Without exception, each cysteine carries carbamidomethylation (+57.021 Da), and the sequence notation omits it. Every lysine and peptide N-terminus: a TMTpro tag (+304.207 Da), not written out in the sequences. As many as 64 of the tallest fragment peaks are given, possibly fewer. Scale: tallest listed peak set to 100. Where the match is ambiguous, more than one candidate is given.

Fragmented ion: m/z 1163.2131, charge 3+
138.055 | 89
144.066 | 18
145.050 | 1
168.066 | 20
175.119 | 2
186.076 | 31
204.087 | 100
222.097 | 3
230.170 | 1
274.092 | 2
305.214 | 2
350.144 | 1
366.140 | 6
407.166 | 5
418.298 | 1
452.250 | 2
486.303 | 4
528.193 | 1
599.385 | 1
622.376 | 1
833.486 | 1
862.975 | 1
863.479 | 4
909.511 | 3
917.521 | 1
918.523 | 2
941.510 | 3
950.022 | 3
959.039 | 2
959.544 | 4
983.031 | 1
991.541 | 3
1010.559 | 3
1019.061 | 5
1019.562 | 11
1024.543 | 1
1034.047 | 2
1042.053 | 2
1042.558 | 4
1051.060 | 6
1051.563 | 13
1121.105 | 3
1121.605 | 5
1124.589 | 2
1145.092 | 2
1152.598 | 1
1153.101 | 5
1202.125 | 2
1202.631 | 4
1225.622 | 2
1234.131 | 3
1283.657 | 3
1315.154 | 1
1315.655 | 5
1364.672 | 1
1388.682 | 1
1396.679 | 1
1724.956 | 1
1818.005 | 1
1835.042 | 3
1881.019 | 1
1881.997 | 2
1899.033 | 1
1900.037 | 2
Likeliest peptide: no peptide assigned

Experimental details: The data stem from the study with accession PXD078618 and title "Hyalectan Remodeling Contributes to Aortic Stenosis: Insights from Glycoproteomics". The biological material was derived from Homo sapiens. Sample conditions: material: aortic valve leaflet; extract: guanidine HCl extract, glycopeptide enriched (HILIC-Z); multiplexed groups: control valve, noncalcified and calcified regions of diseased valve, pooled reference. Proteolysis: trypsin. Acquired on Orbitrap Ascend with HCD.